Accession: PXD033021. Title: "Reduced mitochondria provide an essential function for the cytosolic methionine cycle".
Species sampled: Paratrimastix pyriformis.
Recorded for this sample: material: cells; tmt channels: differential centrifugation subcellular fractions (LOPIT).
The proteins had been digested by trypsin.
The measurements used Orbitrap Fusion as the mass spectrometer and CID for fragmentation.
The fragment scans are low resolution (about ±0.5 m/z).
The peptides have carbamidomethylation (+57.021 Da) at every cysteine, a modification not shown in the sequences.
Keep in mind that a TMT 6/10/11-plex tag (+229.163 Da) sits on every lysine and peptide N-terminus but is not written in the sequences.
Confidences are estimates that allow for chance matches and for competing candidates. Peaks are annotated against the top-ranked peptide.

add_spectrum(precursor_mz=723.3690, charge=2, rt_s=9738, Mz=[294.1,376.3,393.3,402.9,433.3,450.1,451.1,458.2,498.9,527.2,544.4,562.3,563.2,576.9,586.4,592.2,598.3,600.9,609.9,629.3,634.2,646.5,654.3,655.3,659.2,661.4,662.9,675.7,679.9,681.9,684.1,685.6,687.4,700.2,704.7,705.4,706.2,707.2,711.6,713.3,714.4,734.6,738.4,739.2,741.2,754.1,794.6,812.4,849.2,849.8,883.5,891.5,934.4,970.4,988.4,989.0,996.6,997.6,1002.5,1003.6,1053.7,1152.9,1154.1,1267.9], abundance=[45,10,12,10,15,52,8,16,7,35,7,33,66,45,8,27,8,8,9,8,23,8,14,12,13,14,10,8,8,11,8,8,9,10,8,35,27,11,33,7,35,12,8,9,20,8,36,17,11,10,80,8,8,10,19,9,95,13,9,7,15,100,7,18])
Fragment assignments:
294.1,y2 +DC
393.3,y3 +V
450.1,y4 +G
563.2,y5 +L
634.2,y6 +A
705.4,y7 +A
891.5,y8 +W
988.4,y9 +P
458.2,b2 +DL
741.2,b4 +PW
812.4,b5 +A
883.5,b6 +A
996.6,b7 +L
1053.7,b8 +G
1152.9,b9 +V
1267.9,b10 +D
687.4,y7-H2O
970.4,y9-H2O
527.2,a3
713.3,a4
714.4,precursor-H2O 2+
451.1,y4 iso1
997.6,b7 iso1
Assignment: DLPWAALGVDC, 99%
Modifications: only the fixed ones | Chemical formula: C62[13C]4H101N14[15N]O19S | Calculated monoisotopic mass: 1444.7223 Da | Explained intensity: 58% | Protein match: Glyceraldehyde-3-phosphate dehydrogenase (GAPDH3, A0SNX1) | Protein positions: 92-102 | Observed mass: 1444.723 Da | Specificity: one end was not made by the enzyme | Order not shown by the fragments: D1-L2